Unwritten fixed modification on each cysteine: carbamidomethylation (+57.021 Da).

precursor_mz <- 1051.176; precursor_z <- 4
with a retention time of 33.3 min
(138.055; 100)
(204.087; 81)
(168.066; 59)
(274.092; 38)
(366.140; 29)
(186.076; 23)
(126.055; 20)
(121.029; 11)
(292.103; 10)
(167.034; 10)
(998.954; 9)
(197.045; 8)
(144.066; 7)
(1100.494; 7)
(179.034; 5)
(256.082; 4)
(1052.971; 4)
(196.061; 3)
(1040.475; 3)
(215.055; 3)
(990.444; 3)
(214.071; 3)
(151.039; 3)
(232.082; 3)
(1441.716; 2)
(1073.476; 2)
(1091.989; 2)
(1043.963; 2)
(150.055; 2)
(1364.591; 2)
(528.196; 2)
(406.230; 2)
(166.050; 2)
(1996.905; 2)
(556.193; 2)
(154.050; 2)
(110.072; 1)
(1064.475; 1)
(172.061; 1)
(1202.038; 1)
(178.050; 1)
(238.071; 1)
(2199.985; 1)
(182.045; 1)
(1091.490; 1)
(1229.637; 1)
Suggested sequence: unidentified

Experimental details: Origin (species): Equus caballus. Sample conditions: material: synovial fluid; extract: native (no depletion). Protease used: trypsin. The instrument was Q Exactive.